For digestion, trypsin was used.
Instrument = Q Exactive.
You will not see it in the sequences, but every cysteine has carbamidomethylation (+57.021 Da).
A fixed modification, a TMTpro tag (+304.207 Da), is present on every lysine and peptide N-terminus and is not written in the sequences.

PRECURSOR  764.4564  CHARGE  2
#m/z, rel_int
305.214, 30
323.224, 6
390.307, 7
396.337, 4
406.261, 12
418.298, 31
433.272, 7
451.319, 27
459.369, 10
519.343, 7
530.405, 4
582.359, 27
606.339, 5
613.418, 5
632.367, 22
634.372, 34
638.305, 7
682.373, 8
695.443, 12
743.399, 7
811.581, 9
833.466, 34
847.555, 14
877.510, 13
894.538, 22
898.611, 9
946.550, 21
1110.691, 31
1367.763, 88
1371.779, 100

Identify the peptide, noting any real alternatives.
#1 TLDQAIMK, 99%

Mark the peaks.
451.319,y1
582.359,y2
695.443,y3
894.538,y5
406.261,b1
519.343,b2
634.372,b3
833.466,b5
946.550,b6
877.510,y5-NH3
305.214,cleaved tag

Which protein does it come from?
DNA repair protein RAD50 (RAD50, Q92878), residues 1127 to 1134.